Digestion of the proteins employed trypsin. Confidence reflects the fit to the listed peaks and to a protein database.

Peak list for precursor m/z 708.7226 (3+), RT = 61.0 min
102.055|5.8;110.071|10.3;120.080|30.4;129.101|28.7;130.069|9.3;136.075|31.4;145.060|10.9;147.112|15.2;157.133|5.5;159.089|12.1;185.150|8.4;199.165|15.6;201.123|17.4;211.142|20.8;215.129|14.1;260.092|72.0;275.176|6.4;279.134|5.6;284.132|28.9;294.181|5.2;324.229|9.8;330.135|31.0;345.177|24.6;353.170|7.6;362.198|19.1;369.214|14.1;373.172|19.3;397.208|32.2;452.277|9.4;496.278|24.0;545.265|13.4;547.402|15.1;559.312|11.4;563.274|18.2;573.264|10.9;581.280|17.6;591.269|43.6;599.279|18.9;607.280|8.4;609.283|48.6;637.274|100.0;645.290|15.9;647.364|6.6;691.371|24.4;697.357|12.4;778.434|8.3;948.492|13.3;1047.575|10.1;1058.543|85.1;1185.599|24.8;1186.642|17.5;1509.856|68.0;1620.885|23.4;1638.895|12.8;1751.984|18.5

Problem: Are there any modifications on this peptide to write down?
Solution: Modifications to report: none.

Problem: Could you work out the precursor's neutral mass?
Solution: Neutral mass: 2123.146 Da; formula: (m/z − 1.00728) × 3.

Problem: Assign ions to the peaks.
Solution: y1+ 147.112, y2+ 275.176, y3+ 362.198, y8+ 1058.543, y9+ 1186.642, y12+ 1509.856, y13+ 1638.895, y14+ 1751.984, b2+ 145.060, b3+ 260.092, b4+ 373.172, y1-H2O+ 129.101, y3-NH3+ 345.177, y13-H2O+ 1620.885, internal PLL 324.229, imm(E) 102.055

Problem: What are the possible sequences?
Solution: SGDIIEPLLKPQWWVSQK
How sure: confident

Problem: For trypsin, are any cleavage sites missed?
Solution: None present.

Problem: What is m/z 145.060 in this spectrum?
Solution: m/z 145.060 = b2+; the first 2 residues (SG), charge 1+.

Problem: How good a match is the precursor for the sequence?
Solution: The calculated m/z comes out at 708.7211, for an error of +2.1 ppm.